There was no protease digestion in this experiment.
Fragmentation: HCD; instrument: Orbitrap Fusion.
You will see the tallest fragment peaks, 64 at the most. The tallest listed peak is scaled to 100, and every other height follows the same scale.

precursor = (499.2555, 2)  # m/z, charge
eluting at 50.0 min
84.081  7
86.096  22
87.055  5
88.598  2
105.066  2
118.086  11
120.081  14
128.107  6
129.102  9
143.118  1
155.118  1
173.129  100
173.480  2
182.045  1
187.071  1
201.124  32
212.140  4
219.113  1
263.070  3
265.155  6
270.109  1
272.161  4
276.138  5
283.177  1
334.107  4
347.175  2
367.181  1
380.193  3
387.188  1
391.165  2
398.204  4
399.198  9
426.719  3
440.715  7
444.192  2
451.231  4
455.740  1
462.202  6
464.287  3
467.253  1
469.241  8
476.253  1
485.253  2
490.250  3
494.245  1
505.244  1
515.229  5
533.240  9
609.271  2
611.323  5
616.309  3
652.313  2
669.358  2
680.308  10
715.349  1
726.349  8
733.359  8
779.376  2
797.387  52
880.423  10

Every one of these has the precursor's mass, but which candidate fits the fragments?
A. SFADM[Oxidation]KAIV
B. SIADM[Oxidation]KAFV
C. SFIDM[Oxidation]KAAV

(B)

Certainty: high
Peak labels: y1 +V (118.09), y2 +F (265.16), y4 +KA (464.29), y5 +M[Oxidation] (611.32), y6 +D (726.35), y7 +A (797.39), y7++ (399.20), y8++ +I (455.74), b2 +SI (201.12), b3 +A (272.16), b4 +D (387.19), b7 +M[Oxidation]KA (733.36), b7++ (367.18), b8 +F (880.42), b8++ (440.72), y7-H2O (779.38), b7-CH4SO (669.36), b7-H2O (715.35), a2 (173.13), prec-CH4SO++ (467.25), prec-H2O++ (490.25), internal AD (187.07), internal AF (219.11), internal DM[Oxidation] (263.07), internal M[Oxidation]K (276.14), internal ADM[Oxidation] (334.11), internal M[Oxidation]KA (347.18), internal DM[Oxidation]K (391.17), internal ADM[Oxidation]K (462.20), internal M[Oxidation]KAF (494.25), imm(K-NH3) (84.08), imm(L/I) (86.10), imm(F) (120.08)